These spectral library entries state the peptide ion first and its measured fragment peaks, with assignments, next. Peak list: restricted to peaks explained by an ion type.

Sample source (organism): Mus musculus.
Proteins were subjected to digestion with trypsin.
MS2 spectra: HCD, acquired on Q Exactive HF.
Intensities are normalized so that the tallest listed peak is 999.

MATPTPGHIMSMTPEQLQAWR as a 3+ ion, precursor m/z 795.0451
159.091 59 Imm-W
175.089 452 a2
175.118 387 y1
203.084 587 b2
292.137 198 internal PGH
304.130 316 b3
355.158 124 internal PEQ
361.196 125 y2
405.222 169 internal PGHI
432.234 132 y3
457.238 48 y7-NH3++
490.238 54 internal PTPGH
514.268 269 y8++
536.264 69 internal PGHIM
560.297 251 y4
673.373 198 y5
793.368 49 b8
801.435 333 y6
930.477 148 y7
941.457 75 y16++
1027.526 999 y8
1040.525 54 y18++
1128.571 196 y9
1259.621 52 y10
1346.658 243 y11
1477.676 206 y12
1590.777 39 y13
Conf.: 99%

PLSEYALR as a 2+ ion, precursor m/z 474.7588
136.075 322 Imm-Y
157.134 24 internal AL-CO
158.092 88 y1-NH3
173.129 40 internal LS-CO
175.118 440 y1
183.112 50 internal LS-H2O
183.149 804 a2
185.128 59 internal AL
201.122 46 internal LS
211.144 151 b2
217.081 68 internal SE
235.107 21 internal YA
271.175 113 y2-NH3
280.164 18 b3-H2O
288.202 44 y2
298.174 37 b3
342.212 66 y3-NH3
359.237 77 y3
380.143 86 internal SEY
451.181 56 internal SEYA
505.277 21 y4-NH3
522.303 211 y4
633.332 17 y5-H2O
651.345 89 y5
720.369 21 y6-H2O
721.351 16 y6-NH3
738.376 999 y6
833.451 44 y7-H2O
851.459 463 y7
Conf.: 99%